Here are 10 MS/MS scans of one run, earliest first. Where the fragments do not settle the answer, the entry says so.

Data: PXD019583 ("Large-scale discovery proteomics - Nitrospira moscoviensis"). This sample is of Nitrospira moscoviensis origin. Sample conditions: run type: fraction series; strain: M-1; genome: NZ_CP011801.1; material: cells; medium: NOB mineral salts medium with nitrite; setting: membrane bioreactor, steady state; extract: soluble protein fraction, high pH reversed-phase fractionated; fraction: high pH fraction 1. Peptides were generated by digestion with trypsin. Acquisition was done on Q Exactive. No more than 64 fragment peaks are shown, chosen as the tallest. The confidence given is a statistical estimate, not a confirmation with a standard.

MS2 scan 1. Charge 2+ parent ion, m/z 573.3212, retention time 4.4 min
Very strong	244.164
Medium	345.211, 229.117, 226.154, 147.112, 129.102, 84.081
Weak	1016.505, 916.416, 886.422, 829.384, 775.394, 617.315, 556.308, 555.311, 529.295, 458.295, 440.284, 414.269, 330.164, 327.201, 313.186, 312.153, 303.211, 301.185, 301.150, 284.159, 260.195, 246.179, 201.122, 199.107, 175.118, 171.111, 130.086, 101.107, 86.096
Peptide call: KLQSAGQGEVK as its M+1 isotope, 80%
Labelled peaks:
y1	147.112
y2	246.179
y6	617.315
y8	775.394
y1-H2O	129.102
y1-NH3	130.086
y9-NH3	886.422
a1	101.107
imm K-NH3	84.081
imm L/I	86.096

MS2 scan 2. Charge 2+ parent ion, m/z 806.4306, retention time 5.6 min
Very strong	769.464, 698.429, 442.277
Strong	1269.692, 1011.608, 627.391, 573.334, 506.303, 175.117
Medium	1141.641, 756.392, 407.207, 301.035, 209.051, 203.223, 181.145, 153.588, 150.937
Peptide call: VNQEENKAAGKPAVR as its M+1 isotope, 99%
Modified residues: none | Species: Nitrospira moscoviensis
Labelled peaks:
y1	175.117
y4	442.277
y6	627.391
y7	698.429
y8	769.464
y10	1011.608
y10++	506.303
y12	1269.692
y14++	756.392

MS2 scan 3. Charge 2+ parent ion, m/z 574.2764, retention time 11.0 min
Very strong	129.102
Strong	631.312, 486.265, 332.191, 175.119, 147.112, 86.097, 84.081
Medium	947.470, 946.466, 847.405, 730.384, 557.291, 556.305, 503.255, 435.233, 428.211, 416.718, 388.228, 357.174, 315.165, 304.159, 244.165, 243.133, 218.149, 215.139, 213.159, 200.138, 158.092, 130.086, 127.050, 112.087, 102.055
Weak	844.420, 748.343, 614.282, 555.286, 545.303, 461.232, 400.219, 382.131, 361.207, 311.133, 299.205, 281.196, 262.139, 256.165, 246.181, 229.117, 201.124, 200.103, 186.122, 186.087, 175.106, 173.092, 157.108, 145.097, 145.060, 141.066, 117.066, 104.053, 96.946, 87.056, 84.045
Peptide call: GSGTNVQDVNR as its M+1 isotope, 99%
Modified residues: none | Species: Nitrospira moscoviensis
Labelled peaks:
y1	175.119
y3	388.228
y4	503.255
y5	631.312
y6	730.384
y7	844.420
b2	145.060
y1-H2O	157.108
y1-NH3	158.092
y5-NH3	614.282
b2-H2O	127.050
a2	117.066
imm Q-NH3	84.045
imm N	87.056
imm R-NH3	112.087

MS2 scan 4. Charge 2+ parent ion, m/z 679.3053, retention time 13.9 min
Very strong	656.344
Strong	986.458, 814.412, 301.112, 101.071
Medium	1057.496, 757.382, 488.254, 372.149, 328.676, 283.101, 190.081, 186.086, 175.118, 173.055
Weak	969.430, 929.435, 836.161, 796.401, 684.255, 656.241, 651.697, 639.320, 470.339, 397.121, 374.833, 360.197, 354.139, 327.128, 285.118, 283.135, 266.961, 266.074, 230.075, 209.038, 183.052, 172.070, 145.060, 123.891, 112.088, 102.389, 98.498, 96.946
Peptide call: N[+0.9840]GQAGDGTPAGAANR, 98%
Modified residues: deamidation on N1 | Species: Nitrospira moscoviensis
Labelled peaks:
y1	175.118
y3	360.197
y5	488.254
y7	656.344
y7++	328.676
y9	814.412
y10	929.435
y11	986.458
y12	1057.496
b2	173.055
b3	301.112
b4	372.149
y7-NH3	639.320
y9-H2O	796.401
y11-NH3	969.430
b3-H2O	283.101
b4-H2O	354.139
b8-H2O	684.255
a2	145.060
internal GQ	186.086
internal GDG	230.075
imm Q	101.071
imm R-NH3	112.088

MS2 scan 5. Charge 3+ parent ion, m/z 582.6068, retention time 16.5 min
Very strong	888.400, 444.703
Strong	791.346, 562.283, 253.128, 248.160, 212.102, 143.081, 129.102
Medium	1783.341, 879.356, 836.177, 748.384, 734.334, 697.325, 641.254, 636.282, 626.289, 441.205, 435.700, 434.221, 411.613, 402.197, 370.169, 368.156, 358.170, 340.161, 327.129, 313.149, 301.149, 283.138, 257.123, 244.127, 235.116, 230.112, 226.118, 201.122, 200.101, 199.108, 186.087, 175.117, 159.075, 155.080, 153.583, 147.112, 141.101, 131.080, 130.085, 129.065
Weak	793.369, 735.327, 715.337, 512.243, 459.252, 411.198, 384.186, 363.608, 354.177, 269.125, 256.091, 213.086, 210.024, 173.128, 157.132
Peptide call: AASATGAQGAAPGGN[+0.9840]GAGETK as its M+1 isotope, 90%
Modified residues: deamidation on N15 | Species: Nitrospira moscoviensis
Labelled peaks:
y1	147.112
y2	248.160
y4	434.221
y5++	253.128
y6	562.283
y8	734.334
y9	791.346
y10	888.400
y10++	444.703
b2	143.081
b3	230.112
b4	301.149
b5	402.197
b9	715.337
y1-H2O	129.102
y1-NH3	130.085
y5-H2O++	244.127
y10-H2O++	435.700
b3-H2O	212.102
b4-H2O	283.138
b5-H2O	384.186
b6-H2O	441.205
b7-H2O	512.243
b9-H2O	697.325
internal GA	129.065
internal AS-CO	131.080
internal PG	155.080
internal AS	159.075
internal QG	186.087
internal AQ	200.101
internal APG	226.118
internal GAQ	257.123
internal PGGN[+0.9840]	327.129
internal TGAQ	358.170

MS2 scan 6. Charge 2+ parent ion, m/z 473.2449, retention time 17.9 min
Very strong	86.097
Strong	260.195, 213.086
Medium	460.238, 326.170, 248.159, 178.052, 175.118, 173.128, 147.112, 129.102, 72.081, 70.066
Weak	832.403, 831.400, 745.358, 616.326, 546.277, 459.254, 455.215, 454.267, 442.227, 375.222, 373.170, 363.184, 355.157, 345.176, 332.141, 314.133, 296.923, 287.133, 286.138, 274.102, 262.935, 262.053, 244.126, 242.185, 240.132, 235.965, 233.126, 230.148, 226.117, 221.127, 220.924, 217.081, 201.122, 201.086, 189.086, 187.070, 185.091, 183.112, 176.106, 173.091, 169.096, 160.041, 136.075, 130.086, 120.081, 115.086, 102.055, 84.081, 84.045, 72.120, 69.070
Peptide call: ISEGVPN[+0.9840]TK, 99%
Modified residues: deamidation on N7 | Species: Nitrospira moscoviensis
Labelled peaks:
y1	147.112
y2	248.159
y3	363.184
y4	460.238
y6	616.326
y8	832.403
b2	201.122
y1-H2O	129.102
y1-NH3	130.086
y2-H2O	230.148
y3-H2O	345.176
y4-H2O	442.227
b2-H2O	183.112
a2	173.128
internal PN[+0.9840]-CO	185.091
internal EG	187.070
internal SE-CO	189.086
internal PN[+0.9840]	213.086
internal SE	217.081
internal SEG	274.102
internal EGV	286.138
internal PN[+0.9840]T	314.133
internal SEGV	373.170
imm P	70.066
imm V	72.081
imm E-H2O	84.045
imm K-NH3	84.081
imm L/I	86.097
imm E	102.055

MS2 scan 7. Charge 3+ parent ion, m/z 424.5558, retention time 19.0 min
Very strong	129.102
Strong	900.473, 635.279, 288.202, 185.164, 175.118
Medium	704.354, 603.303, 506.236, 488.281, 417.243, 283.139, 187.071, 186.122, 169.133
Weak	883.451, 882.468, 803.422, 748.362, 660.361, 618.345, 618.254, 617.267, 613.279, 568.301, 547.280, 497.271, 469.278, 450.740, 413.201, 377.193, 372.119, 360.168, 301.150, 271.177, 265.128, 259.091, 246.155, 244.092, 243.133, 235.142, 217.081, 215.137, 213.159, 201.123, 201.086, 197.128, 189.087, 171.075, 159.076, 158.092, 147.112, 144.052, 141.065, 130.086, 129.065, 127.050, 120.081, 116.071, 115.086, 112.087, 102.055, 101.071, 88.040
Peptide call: AN[+0.9840]GKPVTDAEIR, 98%
Modified residues: deamidation on N2 | Species: Nitrospira moscoviensis
Labelled peaks:
y1	175.118
y2	288.202
y3	417.243
y4	488.281
y5	603.303
y6	704.354
y7	803.422
y8	900.473
y8++	450.740
b2	187.071
b3	244.092
b6	568.301
y1-NH3	158.092
y2-NH3	271.177
y8-H2O	882.468
y8-NH3	883.451
a2	159.076
internal N[+0.9840]GK	301.150
internal PVTD	413.201
internal PVTDAE	613.279
imm D	88.040
imm E	102.055
imm R-NH3	112.087

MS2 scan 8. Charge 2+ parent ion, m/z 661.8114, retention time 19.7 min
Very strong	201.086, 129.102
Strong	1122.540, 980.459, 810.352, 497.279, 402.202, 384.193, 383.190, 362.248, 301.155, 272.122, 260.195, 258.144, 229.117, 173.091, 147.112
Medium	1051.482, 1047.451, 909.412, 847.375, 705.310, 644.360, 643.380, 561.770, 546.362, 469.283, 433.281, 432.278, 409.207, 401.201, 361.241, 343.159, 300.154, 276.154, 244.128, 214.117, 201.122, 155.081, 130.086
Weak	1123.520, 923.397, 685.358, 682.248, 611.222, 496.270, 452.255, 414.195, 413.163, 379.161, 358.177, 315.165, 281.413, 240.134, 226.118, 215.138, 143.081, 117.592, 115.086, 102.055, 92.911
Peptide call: AEAAAVAATGPDEK, carrying a sodium ion in place of a proton (+21.982 Da) at an undetermined site, 90%
Species: Nitrospira moscoviensis
Labelled peaks:
y1	147.112
y2	276.154
y3	413.163
y8	810.352
y9	909.412
y10	980.459
y11	1051.482
y12	1122.540
y12++	561.770
b2	201.086
b3	272.122
b4	343.159
b5	414.195
b12	1047.451
y1-H2O	129.102
y1-NH3	130.086
y2-H2O	258.144
a2	173.091
a3	244.128
a4	315.165
internal AA-CO	115.086
internal AA	143.081
internal GP	155.081
internal AAA	214.117
imm E	102.055

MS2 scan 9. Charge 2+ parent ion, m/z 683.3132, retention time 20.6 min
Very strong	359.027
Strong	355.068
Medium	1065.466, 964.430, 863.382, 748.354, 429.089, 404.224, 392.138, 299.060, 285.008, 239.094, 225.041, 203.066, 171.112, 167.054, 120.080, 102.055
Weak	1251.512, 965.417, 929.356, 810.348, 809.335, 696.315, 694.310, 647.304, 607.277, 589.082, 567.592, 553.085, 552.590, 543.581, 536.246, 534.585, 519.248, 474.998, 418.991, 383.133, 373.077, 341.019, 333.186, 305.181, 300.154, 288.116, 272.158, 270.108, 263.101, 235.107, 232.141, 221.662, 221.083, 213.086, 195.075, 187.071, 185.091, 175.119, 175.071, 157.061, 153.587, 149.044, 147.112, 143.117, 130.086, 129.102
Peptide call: LGETTDTQDATGR as its M+1 isotope, 90%
Modified residues: none | Species: Nitrospira moscoviensis
Labelled peaks:
y1	175.119
y2	232.141
y3	333.186
y4	404.224
y5	519.248
y6	647.304
y7	748.354
y8	863.382
y9	964.430
y10	1065.466
b2	171.112
b3	300.154
a2	143.117
a3	272.158
internal GET-H2O	270.108
internal GET	288.116
imm E	102.055

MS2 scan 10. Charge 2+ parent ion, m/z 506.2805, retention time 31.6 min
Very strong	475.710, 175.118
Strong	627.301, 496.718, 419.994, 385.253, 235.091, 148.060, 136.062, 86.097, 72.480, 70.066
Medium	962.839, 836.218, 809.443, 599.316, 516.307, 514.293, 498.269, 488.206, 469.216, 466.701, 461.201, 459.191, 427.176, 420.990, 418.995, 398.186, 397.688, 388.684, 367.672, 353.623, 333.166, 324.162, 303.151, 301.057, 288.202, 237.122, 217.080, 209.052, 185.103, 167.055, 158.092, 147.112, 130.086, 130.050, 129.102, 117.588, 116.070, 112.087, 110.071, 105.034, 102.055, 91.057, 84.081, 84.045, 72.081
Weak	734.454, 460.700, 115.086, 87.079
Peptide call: [+27.9949]-RALEEPIR, 75%
Labelled peaks:
y1	175.118
y2	288.202
y3	385.253
y4	514.293
b1	185.103
b4	498.269
b5	627.301
y1-NH3	158.092
y7-H2O	809.443
imm P	70.066
imm E-H2O	84.045
imm L/I	86.097
imm E	102.055
imm R-NH3	112.087